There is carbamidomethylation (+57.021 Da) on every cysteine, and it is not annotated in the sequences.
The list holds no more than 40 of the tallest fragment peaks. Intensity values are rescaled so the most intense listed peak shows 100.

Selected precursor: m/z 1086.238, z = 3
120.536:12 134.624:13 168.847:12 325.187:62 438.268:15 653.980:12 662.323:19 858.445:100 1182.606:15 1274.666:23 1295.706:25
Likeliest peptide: NRYEVPVPLNIPSMPSSTPEGQLYDVLIK
Assignment confidence: tentative, 60%
Measured neutral mass: 3255.692 Da
Peak labels: 325.187 int(PLN) | 438.268 int(PLNI) | 662.323 b5 | 858.445 b7 | 1182.606 b10 | 1295.706 b11

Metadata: The biological source of the sample is Homo sapiens. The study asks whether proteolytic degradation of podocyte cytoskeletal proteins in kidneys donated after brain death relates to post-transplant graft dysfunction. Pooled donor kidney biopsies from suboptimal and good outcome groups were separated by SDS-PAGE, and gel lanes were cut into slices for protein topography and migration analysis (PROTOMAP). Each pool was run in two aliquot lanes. Digestion of the proteins employed trypsin. MS instrument: Q Exactive HF.